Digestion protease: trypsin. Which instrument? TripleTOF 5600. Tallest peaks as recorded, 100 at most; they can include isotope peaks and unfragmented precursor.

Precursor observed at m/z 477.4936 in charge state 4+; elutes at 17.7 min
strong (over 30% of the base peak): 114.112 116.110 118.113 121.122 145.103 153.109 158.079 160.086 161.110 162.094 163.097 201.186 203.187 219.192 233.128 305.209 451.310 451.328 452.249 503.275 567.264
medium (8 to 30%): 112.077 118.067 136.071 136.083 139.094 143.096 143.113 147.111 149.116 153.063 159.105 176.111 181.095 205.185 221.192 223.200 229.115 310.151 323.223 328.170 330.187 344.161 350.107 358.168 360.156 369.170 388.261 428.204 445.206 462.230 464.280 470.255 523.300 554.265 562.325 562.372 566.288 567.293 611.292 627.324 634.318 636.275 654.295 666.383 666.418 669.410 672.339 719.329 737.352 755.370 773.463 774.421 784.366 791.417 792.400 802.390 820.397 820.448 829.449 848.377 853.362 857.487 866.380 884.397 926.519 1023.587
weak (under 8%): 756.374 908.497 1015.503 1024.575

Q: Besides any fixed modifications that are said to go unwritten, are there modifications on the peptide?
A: Yes; an iTRAQ 8-plex tag on the N-terminus, oxidation on M1 and an iTRAQ 8-plex tag on K11.

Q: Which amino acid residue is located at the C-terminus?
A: Residue: lysine (K).

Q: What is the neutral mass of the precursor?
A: 1905.945 Da, found by subtracting 1.00728 from the m/z and multiplying the difference by 4.

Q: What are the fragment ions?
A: 451.310: y1 +K[+304.2054] | 666.418: y3 +SQ | 926.519: y5 +PY | 1023.587: y6 +P | 627.324: y8++ +TE | 452.249: b1 +[+304.2054]-M[+15.9949] | 567.264: b2 +D | 654.295: b3 +S | 884.397: b5 +TE | 908.497: y5-H2O | 503.275: b2-CH4SO | 737.352: b4-H2O | 820.397: b5-CH4SO | 866.380: b5-H2O | 114.112: reporter | 116.110: reporter | 118.113: reporter | 121.122: reporter

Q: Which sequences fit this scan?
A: [+304.2054]-M[+15.9949]DSTEPPYSQK[+304.2054]
Conf.: high, 99%
Close rivals: none found

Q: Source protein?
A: Elongation factor 1-alpha 1 (EEF1A1, Q66RN5), residues 155 to 165.